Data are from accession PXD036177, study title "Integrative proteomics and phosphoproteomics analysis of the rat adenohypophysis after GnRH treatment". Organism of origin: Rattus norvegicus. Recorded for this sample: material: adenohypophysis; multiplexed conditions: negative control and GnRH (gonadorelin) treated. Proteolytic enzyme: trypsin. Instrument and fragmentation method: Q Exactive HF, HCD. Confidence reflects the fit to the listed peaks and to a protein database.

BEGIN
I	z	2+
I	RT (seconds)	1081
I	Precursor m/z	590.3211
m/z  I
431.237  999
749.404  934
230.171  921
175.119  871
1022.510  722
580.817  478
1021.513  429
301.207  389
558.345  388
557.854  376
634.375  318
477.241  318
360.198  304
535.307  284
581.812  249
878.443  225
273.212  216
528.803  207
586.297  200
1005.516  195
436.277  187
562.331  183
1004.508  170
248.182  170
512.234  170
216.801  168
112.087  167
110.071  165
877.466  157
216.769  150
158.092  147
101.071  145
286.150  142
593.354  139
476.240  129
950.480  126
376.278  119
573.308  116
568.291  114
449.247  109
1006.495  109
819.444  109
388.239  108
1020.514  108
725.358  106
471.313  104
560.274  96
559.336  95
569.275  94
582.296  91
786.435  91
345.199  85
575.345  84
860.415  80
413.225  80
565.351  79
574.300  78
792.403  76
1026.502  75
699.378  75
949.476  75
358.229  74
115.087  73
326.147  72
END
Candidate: [+229.1629]-GTFVDQQR 98%
Mods: a TMT 6/10/11-plex tag on the N-terminus
Calculated mass: 1178.6247 Da
Explained intensity: 41%
Backbone bonds with an ion: 6 of 7
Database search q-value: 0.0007
Source protein: Prenylated Rab acceptor protein 1 (Rabac1, O35394)
Location: 46-53
Protein's organism: Rattus norvegicus
Observed mass: 1178.628 Da
Residues the ladder does not order: G1-T2
Fragment ions:
431.237 → y3
749.404 → b5
230.171 → cleaved tag
175.119 → y1
634.375 → b4
535.307 → b3
581.812 → precursor-NH3(2+)
1005.516 → b7
112.087 → imm R-NH3
877.466 → b6
158.092 → y1-NH3
101.071 → imm Q
286.150 → y2-NH3
388.239 → b2
413.225 → y3-H2O
792.403 → y6